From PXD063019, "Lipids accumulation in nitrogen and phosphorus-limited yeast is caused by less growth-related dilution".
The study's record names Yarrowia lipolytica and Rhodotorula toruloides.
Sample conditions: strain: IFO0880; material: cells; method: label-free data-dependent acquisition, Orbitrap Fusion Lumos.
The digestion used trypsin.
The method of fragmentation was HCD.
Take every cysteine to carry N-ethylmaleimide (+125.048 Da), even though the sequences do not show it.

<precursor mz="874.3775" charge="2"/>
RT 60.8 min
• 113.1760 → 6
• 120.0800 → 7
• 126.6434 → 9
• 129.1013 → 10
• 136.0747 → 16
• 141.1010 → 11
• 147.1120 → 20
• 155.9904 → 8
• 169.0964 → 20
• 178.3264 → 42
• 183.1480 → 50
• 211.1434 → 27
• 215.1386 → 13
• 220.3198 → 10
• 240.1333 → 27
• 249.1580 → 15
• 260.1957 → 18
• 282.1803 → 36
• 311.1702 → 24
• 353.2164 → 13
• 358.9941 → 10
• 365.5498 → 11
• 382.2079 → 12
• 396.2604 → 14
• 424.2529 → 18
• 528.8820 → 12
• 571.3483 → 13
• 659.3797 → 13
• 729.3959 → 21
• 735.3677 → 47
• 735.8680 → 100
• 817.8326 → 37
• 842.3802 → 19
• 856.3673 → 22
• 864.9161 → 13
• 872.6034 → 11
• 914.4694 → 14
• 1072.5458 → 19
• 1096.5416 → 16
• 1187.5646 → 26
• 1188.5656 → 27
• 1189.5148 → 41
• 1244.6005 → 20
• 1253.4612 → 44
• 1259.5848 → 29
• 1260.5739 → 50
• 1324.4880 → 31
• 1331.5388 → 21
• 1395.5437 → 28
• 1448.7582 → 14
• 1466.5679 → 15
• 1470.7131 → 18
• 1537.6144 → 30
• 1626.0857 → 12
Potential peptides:
* LPAAAAGDM(+15.99)CMCTVK	55%
* LPAAAAGDMCM(+15.99)CTVK	40%
The peaks do not settle the modification site.
Source protein: 60S ribosomal protein l23 (FGENESH: predicted gene_9.274, A0A061AUT5)
Protein's organism: Rhodotorula toruloides
Precursor neutral mass: 1746.740 Da
What each peak is (first sequence):
mz,ion
129.1013,y(1)-H2O
147.1120,y(1)
183.1480,a(2)
211.1434,b(2)
240.1333,int(PAA)
282.1803,b(3)
311.1702,int(PAAA)
353.2164,b(4)
382.2079,int(PAAAA)
396.2604,a(5)
424.2529,b(5)
817.8326,y(14)^2
842.3802,precursor-CH4SO^2
1253.4612,y(9)
1324.4880,y(10)
1331.5388,y(11)-CH4SO
1395.5437,y(11)
1466.5679,y(12)
1537.6144,y(13)